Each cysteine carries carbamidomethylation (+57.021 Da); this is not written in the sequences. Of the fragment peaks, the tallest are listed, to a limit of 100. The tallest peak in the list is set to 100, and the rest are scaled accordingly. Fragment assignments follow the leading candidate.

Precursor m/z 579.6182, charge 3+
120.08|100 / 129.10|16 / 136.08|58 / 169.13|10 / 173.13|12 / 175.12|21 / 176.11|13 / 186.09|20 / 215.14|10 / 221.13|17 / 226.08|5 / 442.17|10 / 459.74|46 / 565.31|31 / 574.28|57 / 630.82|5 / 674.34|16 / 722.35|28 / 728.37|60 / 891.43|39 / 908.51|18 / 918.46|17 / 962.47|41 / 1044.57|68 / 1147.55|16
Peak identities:
120.08: immonium F
136.08: immonium Y
175.12: y1
186.09: int GQ
226.08: b2-NH3
565.31: y4
574.28: y9++
630.82: y10++
674.34: y11++
728.37: y5
891.43: y6
962.47: y7
1147.55: y9
Peptide candidates: {"QNFSIGQAYYFKDR": "almost certain"}
Chemical formula: C80H113N21O23; Calculated mass: 1735.8318 Da; Precursor mass error: +0.5 ppm; Organism: Pseudomonas putida; Observed mass: 1735.833 Da

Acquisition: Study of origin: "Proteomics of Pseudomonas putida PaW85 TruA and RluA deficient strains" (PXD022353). Sample source (organism): Pseudomonas putida KT2440. The sample: strain: PaW85 (KT2440 isogenic); material: whole cells; genotype: truA deletion; medium: M9 glucose + casamino acids; time: mid-log phase. Proteins were cut into peptides with trypsin. The mass spectrometer used for acquisition was LTQ Orbitrap XL.